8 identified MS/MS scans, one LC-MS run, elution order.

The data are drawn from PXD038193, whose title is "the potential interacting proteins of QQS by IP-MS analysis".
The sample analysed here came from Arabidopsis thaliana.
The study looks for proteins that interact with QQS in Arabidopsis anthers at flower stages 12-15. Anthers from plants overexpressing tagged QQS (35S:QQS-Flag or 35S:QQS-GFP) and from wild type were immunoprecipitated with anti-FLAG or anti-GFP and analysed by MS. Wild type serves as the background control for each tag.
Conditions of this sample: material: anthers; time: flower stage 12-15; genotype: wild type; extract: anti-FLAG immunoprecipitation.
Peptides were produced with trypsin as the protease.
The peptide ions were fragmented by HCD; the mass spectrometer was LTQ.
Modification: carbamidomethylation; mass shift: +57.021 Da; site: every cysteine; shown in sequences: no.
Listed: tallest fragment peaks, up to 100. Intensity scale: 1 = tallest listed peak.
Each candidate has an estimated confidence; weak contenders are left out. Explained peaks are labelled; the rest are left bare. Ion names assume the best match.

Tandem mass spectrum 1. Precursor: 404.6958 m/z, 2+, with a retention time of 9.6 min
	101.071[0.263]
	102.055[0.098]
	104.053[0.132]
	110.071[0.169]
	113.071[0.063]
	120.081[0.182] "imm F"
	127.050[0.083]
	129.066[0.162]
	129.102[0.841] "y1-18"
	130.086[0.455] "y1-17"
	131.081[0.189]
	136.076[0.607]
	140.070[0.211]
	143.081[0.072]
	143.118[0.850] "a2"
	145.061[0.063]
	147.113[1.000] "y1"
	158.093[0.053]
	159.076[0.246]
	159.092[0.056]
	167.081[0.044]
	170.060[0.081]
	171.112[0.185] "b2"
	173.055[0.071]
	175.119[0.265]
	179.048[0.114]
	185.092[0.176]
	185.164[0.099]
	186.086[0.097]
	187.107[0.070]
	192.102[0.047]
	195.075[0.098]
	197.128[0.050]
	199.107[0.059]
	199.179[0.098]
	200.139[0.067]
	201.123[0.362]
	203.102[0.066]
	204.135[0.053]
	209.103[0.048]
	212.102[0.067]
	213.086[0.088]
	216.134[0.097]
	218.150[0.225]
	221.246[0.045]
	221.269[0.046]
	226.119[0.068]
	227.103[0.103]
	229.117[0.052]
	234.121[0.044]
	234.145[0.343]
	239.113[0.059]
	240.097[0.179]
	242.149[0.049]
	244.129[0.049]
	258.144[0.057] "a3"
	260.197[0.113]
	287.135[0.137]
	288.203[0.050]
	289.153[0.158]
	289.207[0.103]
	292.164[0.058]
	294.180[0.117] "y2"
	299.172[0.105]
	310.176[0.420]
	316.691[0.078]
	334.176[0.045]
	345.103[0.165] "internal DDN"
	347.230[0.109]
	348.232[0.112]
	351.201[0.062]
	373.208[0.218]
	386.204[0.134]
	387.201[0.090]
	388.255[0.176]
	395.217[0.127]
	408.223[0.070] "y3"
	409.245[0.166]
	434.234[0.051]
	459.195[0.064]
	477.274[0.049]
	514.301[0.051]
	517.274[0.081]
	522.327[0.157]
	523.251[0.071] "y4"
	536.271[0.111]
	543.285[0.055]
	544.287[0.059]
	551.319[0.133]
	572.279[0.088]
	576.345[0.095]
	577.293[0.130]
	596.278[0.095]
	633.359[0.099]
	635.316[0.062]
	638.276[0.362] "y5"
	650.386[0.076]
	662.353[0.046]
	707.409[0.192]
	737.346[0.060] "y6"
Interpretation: AVDDNFK (confident)
Cleavages seen: 6 of 6
Probably co-isolated: TGQIVYK (2+), giving b2 159.076, b3 287.135, y2 310.176, y3 409.245, y4 522.327, y5 650.386, b6 662.353, y6 707.409

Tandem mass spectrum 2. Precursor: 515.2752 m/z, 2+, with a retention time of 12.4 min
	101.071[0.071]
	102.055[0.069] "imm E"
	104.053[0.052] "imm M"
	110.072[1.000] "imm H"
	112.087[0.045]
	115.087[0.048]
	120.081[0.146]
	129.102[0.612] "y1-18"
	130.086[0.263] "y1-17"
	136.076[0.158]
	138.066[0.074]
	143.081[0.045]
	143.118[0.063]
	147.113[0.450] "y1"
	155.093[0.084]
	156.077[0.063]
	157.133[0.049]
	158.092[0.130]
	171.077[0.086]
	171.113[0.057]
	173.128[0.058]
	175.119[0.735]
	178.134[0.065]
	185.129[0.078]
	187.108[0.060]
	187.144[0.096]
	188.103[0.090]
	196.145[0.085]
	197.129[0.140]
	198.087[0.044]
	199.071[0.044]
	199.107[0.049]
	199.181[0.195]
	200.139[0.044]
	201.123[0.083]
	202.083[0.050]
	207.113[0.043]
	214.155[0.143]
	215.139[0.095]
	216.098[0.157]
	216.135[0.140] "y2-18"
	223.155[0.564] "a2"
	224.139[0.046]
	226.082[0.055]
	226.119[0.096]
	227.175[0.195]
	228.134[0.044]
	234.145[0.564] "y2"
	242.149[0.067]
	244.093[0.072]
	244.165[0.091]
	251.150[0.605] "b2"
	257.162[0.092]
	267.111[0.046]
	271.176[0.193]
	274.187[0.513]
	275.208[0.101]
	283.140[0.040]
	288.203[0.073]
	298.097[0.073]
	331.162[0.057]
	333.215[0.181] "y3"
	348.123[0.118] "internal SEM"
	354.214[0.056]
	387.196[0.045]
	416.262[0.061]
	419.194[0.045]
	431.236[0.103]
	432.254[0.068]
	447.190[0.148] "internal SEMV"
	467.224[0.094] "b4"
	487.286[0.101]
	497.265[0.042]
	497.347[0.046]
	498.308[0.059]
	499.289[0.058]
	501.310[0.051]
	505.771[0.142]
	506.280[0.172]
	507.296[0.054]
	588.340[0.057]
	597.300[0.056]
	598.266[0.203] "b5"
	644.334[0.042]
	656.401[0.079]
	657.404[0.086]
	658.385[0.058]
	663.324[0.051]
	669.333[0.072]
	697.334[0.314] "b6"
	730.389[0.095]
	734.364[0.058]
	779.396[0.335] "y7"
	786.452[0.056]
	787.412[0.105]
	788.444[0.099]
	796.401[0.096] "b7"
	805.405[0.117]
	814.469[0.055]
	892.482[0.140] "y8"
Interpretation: HLSEMVVSK (confident)
Cleavages seen: 7 of 8

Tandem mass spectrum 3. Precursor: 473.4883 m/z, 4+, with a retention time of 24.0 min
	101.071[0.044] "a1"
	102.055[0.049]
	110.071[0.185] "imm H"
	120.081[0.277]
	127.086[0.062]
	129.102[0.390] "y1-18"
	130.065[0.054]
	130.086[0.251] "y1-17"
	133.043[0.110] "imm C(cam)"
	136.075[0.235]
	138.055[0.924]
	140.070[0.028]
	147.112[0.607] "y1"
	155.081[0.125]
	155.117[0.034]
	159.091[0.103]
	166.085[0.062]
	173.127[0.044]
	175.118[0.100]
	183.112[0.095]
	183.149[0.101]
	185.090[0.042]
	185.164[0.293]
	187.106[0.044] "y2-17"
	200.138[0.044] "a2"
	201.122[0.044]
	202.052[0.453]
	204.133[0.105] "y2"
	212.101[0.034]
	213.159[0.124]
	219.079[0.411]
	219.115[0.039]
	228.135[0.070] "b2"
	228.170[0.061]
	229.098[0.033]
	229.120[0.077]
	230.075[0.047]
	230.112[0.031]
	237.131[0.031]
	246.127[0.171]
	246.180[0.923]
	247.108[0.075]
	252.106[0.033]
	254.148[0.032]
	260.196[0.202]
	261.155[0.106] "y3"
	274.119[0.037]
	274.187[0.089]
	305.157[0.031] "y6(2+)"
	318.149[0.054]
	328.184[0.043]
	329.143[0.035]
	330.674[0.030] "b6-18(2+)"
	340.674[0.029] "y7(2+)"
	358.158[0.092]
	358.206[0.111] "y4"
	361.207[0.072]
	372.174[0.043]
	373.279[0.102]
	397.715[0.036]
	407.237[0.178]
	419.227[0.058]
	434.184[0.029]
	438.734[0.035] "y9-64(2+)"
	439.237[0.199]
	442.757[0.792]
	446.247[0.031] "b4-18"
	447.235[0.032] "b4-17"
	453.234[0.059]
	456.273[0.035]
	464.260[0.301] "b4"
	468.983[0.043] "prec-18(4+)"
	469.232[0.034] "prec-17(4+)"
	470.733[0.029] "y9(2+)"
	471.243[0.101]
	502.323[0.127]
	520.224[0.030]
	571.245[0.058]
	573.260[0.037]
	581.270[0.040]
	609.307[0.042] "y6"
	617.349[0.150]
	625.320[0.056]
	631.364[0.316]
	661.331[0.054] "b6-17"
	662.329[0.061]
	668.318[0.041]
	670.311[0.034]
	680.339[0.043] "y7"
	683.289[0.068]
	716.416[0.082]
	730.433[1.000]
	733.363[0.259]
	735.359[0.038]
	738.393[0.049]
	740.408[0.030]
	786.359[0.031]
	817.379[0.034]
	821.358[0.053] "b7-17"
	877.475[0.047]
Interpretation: QVVHVDCIM(ox)LAHNPGGK (confident)
Cleavages seen: 9 of 16

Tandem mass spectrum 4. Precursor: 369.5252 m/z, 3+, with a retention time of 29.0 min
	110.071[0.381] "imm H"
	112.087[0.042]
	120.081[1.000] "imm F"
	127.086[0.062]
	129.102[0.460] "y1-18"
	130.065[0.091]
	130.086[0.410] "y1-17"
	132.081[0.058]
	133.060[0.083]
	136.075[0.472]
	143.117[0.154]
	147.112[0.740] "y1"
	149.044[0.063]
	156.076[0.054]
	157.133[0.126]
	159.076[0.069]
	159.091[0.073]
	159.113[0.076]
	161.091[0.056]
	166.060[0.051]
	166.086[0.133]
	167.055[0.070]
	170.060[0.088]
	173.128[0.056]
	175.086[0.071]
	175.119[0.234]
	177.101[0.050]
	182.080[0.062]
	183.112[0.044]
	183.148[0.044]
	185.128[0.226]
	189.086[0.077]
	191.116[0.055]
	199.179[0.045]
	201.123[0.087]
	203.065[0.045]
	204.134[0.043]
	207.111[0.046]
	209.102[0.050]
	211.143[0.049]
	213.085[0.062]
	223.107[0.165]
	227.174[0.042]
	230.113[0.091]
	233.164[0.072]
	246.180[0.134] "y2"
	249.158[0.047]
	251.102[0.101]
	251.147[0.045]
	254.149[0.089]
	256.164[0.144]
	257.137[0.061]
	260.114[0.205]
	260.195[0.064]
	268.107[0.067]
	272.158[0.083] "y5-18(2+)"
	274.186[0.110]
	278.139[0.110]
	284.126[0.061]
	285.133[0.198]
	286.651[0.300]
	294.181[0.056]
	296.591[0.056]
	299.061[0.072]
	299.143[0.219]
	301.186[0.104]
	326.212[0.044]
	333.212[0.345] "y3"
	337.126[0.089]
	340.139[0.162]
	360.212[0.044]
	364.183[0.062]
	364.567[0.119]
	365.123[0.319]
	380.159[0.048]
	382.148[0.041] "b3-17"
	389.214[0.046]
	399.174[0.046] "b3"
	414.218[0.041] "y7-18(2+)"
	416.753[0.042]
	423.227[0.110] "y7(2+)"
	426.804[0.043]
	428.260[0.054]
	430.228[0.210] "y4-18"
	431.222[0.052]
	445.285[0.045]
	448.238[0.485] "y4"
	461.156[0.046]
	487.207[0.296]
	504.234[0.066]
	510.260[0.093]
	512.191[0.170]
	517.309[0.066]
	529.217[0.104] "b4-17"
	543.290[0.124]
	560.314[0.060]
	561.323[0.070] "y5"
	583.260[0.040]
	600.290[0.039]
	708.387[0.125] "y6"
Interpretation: NFHFIDSVK (confident)
Cleavages seen: 7 of 8

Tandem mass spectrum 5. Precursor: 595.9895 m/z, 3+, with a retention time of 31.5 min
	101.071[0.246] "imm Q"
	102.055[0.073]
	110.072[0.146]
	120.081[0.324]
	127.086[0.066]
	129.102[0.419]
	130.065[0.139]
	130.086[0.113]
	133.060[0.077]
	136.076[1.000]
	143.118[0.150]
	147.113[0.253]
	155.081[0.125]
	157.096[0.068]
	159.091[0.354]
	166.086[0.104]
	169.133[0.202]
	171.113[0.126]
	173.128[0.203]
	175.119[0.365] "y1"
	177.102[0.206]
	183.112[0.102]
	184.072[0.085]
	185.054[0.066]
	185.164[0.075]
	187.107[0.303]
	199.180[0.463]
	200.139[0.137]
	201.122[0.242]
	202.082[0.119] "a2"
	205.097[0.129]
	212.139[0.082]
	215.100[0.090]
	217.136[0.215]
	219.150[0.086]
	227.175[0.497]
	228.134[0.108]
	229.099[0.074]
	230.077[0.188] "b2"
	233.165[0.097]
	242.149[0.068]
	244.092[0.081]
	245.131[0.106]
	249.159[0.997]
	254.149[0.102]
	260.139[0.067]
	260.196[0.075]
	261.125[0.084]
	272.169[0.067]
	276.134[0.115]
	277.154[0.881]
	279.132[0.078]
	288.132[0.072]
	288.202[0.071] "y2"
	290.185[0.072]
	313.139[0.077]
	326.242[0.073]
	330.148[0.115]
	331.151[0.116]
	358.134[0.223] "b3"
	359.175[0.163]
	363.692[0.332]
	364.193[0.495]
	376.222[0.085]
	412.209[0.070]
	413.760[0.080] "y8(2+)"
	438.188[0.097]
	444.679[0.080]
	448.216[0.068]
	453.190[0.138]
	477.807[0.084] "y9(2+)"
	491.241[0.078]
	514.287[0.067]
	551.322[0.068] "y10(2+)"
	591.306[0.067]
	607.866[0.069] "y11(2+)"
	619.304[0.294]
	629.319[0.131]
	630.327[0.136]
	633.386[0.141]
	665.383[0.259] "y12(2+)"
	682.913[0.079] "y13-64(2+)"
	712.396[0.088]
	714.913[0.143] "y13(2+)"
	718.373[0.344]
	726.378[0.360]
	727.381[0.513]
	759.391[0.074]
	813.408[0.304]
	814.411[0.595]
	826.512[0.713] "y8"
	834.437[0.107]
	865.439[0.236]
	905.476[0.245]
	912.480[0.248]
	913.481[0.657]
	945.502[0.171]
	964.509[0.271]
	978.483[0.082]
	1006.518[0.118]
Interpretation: NDQVDLM(ox)KPGATVILR (fairly confident)
Cleavages seen: 9 of 15
From protein: Uncharacterized protein At4g28440 (At4g28440, O49453)
Protein positions: 87-102
Protein's organism: Arabidopsis thaliana

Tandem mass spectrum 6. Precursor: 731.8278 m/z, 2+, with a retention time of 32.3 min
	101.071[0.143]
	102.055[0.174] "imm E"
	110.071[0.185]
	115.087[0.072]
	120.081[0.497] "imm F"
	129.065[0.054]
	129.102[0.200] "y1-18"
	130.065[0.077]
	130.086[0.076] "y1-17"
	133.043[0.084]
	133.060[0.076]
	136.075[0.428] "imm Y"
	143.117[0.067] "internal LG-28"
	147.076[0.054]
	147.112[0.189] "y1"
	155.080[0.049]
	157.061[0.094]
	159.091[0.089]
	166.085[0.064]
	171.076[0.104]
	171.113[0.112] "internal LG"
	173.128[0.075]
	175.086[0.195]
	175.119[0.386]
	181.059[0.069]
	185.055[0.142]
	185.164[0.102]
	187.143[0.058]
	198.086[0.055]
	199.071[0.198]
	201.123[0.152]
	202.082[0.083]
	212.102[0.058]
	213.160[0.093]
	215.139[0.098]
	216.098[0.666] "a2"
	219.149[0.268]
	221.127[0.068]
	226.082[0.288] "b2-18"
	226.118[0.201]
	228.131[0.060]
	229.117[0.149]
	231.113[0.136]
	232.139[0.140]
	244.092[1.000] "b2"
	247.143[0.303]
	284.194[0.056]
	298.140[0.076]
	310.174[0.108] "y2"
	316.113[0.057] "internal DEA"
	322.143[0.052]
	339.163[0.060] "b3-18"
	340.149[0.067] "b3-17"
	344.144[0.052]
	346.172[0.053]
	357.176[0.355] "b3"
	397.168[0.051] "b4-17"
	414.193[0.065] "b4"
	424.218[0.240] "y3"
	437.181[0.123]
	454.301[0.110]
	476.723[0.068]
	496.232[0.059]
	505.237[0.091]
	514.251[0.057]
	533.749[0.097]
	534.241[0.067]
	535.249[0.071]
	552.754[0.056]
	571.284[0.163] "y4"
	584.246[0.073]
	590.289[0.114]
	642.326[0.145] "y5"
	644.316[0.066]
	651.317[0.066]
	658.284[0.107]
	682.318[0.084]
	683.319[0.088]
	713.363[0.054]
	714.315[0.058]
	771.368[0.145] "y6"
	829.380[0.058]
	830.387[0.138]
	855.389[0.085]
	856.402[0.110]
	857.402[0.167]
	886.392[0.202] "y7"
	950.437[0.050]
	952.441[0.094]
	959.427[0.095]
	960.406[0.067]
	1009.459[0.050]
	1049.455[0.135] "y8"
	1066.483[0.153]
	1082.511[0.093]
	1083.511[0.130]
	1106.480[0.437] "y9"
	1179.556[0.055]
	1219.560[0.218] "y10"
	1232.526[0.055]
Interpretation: NELGYDEAFNYK (confident)
Cleavages seen: 10 of 11

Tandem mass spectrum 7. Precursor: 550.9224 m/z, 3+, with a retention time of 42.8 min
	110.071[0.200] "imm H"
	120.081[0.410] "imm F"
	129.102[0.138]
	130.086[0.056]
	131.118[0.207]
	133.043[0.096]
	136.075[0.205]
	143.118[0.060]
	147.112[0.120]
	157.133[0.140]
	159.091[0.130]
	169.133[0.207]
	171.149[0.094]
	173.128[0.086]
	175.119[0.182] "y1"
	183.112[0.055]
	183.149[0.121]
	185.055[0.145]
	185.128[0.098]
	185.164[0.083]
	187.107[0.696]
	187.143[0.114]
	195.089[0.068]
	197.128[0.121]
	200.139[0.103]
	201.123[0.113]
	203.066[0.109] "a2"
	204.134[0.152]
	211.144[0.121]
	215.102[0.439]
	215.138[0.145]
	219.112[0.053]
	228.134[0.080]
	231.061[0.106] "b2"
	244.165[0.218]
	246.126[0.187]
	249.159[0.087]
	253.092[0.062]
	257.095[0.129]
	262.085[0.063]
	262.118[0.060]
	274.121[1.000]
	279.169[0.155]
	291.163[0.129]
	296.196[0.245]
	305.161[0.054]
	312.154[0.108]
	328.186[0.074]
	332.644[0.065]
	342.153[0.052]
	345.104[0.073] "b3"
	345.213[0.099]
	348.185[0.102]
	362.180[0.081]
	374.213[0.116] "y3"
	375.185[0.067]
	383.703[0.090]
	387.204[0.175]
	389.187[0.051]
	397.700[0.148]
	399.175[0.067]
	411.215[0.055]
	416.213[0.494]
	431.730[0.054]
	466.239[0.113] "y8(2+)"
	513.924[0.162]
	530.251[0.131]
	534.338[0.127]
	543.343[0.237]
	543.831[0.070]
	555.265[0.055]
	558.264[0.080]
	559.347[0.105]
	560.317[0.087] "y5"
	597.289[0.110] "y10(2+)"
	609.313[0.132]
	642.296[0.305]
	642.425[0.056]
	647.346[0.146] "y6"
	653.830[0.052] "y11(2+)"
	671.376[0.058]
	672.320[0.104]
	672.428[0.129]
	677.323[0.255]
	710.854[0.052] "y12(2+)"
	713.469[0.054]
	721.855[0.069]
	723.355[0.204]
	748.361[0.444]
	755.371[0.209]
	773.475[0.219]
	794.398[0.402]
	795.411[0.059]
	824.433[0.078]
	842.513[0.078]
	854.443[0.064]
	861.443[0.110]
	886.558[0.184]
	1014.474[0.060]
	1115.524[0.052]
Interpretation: DDNLFDHFSSVAQR (fairly confident)
Cleavages seen: 8 of 13
Probably co-isolated: DVLTITLTPK (2+), giving y1 147.112, b2 215.102, y2 244.165, b3 328.186, y3 345.213, y5 559.347, y6 672.428, y7 773.475, y8 886.558

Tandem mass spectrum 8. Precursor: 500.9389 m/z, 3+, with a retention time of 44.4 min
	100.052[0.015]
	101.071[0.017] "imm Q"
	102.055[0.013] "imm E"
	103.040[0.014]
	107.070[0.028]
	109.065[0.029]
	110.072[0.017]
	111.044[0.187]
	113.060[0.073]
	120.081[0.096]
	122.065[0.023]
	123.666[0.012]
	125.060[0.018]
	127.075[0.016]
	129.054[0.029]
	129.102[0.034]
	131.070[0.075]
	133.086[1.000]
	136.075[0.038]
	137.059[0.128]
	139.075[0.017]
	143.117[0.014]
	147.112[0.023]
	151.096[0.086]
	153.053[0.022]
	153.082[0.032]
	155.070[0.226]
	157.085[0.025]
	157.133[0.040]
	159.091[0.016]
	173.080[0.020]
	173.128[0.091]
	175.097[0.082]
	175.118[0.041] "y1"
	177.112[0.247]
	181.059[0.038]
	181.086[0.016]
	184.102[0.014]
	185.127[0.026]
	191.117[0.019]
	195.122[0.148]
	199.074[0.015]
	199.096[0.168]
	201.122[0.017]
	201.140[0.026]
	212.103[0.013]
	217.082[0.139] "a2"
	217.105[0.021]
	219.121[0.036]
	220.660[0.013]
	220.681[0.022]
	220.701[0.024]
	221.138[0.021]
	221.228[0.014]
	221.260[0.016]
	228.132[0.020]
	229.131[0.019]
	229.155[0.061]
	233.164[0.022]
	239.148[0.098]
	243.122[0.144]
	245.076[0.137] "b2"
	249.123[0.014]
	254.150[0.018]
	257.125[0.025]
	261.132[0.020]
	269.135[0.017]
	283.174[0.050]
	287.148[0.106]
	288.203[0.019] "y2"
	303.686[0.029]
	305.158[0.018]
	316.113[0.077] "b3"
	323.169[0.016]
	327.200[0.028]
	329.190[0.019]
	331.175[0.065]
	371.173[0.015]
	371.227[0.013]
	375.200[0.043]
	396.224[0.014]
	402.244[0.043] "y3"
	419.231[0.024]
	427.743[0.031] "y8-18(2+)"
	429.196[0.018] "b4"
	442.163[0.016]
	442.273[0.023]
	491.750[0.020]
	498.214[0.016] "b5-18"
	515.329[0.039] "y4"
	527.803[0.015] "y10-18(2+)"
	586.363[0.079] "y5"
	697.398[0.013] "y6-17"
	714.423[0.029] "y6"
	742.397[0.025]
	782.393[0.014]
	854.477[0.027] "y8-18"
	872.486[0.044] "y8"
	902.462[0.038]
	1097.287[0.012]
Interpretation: DEAISIGTQALNLR (fairly confident)
Cleavages seen: 10 of 13